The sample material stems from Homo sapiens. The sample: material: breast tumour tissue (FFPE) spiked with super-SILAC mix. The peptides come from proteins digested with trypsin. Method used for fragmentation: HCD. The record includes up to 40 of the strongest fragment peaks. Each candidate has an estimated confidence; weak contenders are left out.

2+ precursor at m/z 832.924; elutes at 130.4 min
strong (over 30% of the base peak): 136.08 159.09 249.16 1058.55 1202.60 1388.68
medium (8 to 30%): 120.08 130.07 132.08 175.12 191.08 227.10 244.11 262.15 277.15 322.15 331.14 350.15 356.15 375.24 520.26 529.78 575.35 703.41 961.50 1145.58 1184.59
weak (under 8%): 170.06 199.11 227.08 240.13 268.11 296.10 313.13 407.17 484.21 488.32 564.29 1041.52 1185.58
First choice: IYWGSPEEQSLLSR [very high, 99%]
Modified residues: none; Calculated mass: 1663.8206 Da; Cleavages seen: 11 of 13; Protein: Tumor protein p63-regulated gene 1 protein (TPRG1, Q6ZUI0)
Identified fragments:
mz,ion
159.09,W immonium
1058.55,y9
1202.60,y11
249.16,a2
136.08,Y immonium
1388.68,y12
1145.58,y10
529.78,y9++
277.15,b2
331.14,internal-WGS
244.11,internal-WG
703.41,y6
175.12,y1
262.15,y2
575.35,y5
350.15,internal-YW
375.24,y3
961.50,y8
322.15,internal-YW-CO
520.26,b4
227.10,internal-PE
356.15,internal-PEE
1184.59,y11-H2O
484.21,internal-PEEQ
488.32,y4
407.17,internal-YWG
1041.52,y9-NH3
199.11,internal-PE-CO
313.13,internal-WGS-H2O
1185.58,y11-NH3